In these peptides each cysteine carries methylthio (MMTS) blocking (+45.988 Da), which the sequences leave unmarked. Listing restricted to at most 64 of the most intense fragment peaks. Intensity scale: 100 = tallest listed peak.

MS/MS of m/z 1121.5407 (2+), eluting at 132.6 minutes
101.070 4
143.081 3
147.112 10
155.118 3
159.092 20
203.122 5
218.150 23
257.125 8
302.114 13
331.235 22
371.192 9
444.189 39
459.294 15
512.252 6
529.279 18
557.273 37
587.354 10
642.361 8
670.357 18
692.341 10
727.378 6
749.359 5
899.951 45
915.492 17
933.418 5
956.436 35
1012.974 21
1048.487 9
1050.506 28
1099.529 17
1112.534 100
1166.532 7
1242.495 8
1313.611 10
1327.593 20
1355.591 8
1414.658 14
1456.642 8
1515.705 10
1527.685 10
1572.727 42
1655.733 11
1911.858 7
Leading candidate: AAWDLLGTTFNDEAQQQLAK with a sodium ion in place of a proton (+21.982 Da); the site is not settled
Match confidence: 90%
Source protein: GLOBIN domain-containing protein (HPBE_LOCUS21819, A0A183GH14)
Protein positions: 154-173
Organism: Heligmosomoides polygyrus
Matched peaks: y1 = 147.112 | y2 = 218.150 | y3 = 331.235 | y4 = 459.294 | y5 = 587.354 | y8 = 915.492 | y11 = 1313.611 | y12 = 1414.658 | y13 = 1515.705 | y14 = 1572.727 | y16(2+) = 899.951 | y18(2+) = 1050.506 | b2 = 143.081 | b4 = 444.189 | b5 = 557.273 | b6 = 670.357 | b7 = 727.378 | b12 = 1327.593 | b13 = 1456.642 | b14 = 1527.685 | b15 = 1655.733 | b17 = 1911.858 | y13-18(2+) = 749.359 | a5 = 529.279 | a6 = 642.361 | p-18(2+) = 1112.534 | internal QQ = 257.125 | internal WD = 302.114 | Imm-Q = 101.070 | Imm-W = 159.092

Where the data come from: The sample was prepared from Heligmosomoides polygyrus bakeri. The digesting enzyme was trypsin. The peptides were measured on LTQ Orbitrap Elite.